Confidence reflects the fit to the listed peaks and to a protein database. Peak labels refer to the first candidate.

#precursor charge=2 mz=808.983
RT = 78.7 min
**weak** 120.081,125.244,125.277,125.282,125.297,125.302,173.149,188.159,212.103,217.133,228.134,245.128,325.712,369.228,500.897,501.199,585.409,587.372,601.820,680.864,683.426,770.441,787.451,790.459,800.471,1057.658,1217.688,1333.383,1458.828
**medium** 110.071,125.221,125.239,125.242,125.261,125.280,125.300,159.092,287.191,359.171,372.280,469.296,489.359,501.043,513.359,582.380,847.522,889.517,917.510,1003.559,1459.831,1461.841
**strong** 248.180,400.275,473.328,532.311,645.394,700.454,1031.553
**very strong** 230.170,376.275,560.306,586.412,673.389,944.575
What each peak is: y(1) +K(tmt) = 376.275; y(2) +L = 489.359; y(3) +P = 586.412; y(4) +N = 700.454; y(5) +F = 847.522; y(6) +P = 944.575; y(7) +I = 1057.658; y(8) +C(cam) = 1217.688; b(1) +(tmt)-G = 287.191; b(2) +L = 400.275; b(3) +C(cam) = 560.306; b(4) +I = 673.389; b(5) +P = 770.441; b(6) +F = 917.510; b(7) +N = 1031.553; y(4)-NH3 = 683.426; a(2) = 372.280; a(3) = 532.311; a(4) = 645.394; a(6) = 889.517; a(7) = 1003.559; parent-NH3(2+) = 800.471; int. NP = 212.103; int. PF-CO = 217.133; int. PF = 245.128; int. PFN = 359.171; imm(F) = 120.081; whole tag = 230.170
Putative peptide: (tmt)-GLC(cam)IPFNPLK(tmt)
Confidence: 99%
Theoretical neutral mass: 1615.9526 Da; Cleavages seen: 9 of 9; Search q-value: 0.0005; Observed mass: 1615.951 Da; Order not fixed by the main ion series: none

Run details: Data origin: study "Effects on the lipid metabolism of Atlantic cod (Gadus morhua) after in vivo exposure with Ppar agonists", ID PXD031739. The specimen is from Gadus morhua. Conditions of this sample: material: liver. Proteolysis was carried out with trypsin. Peptides were fragmented with HCD and the spectra were recorded on Q Exactive.